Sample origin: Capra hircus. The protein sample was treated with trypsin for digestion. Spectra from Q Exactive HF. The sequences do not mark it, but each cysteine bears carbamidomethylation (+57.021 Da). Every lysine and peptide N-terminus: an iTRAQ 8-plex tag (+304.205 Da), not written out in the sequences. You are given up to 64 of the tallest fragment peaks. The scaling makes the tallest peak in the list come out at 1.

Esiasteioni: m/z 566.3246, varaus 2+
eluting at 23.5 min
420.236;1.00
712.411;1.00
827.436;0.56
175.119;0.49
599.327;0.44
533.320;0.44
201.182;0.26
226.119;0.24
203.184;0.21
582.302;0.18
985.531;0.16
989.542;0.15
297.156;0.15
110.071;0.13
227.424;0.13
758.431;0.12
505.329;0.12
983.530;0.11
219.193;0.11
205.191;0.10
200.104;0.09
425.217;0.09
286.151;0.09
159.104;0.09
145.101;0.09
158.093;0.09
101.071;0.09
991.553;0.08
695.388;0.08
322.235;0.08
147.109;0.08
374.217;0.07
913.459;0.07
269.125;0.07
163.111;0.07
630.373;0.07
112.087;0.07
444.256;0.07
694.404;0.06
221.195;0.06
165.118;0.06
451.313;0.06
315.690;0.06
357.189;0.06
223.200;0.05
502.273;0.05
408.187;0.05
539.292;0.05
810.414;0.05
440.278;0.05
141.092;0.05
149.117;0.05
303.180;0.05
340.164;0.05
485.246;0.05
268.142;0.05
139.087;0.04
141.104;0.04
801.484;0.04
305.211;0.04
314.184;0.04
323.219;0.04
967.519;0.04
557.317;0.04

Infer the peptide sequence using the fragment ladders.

Precursor: m/z 566.3246; charge: 2+; neutral mass: 1130.635 Da.

Starting from water plus a proton (19.018), the y series reads from the C-terminus:
y1 175.119: +156.101 = R
y2 303.180: +128.061 = Q
y3 374.217: +71.037 = A
y4 502.273: +128.056 = Q
y5 599.327: +97.054 = P
y6 712.411: +113.084 = L/I
Difference between MH+ and the last y ion: 419.23 = D with the terminal +304.21

Beginning at a proton (1.007), read the b ions from the N-terminus:
b1 420.236: +419.229 = D with the terminal +304.21
b2 533.320: +113.084 = L/I
b3 630.373: +97.053 = P
b4 758.431: +128.058 = Q
Spacing between the final b ion and MH+ minus water: 355.20 = an open gap

The assignment is DLPQAQR, and calculation gives its mass as 1130.635 Da. The steps do not tell L from I, so the letters chosen there are not shown by the ladders.

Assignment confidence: confident
Fragment matches: {"175.119": "y1", "303.180": "y2", "374.217": "y3", "502.273": "y4", "599.327": "y5", "712.411": "y6", "420.236": "b1", "533.320": "b2", "630.373": "b3", "758.431": "b4", "158.093": "y1-NH3", "286.151": "y2-NH3", "357.189": "y3-NH3", "485.246": "y4-NH3", "582.302": "y5-NH3", "695.388": "y6-NH3", "505.329": "a2", "557.317": "prec-H2O^2", "200.104": "int(QA)", "226.119": "int(PQ)", "297.156": "int(PQA)", "425.217": "int(PQAQ)", "101.071": "imm(Q)", "112.087": "imm(R-NH3)", "305.211": "intact tag"}